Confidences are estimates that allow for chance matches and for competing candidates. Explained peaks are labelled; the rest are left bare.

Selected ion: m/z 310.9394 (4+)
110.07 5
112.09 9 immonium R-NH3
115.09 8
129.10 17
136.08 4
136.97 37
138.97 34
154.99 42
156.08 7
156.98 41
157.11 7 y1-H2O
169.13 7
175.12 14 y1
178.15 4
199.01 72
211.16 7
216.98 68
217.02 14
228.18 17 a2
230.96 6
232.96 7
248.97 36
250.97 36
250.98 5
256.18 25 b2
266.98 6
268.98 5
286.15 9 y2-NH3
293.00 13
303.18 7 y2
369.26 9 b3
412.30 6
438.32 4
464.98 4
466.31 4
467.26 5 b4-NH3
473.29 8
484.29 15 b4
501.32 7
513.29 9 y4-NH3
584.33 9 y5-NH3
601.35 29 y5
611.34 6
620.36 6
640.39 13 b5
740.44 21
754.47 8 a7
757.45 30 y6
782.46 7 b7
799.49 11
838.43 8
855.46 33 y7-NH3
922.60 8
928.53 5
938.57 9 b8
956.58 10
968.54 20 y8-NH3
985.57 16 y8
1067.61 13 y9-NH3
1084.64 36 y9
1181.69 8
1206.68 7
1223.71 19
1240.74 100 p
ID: RVLDRAARQR (99%)
Theoretical neutral mass: 1239.7272 Da | Explained intensity: 42% | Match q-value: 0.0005 | Measured neutral mass: 1239.728 Da

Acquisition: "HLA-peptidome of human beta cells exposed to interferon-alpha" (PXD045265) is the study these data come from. The material is from Homo sapiens. Recorded for this sample: strain: ECN90 beta-cell line; material: pancreatic beta cells; treatment: interferon-alpha; fraction: odd HPLC fractions pool. No protease was used to prepare these peptides. The measurements were made on Q Exactive HF.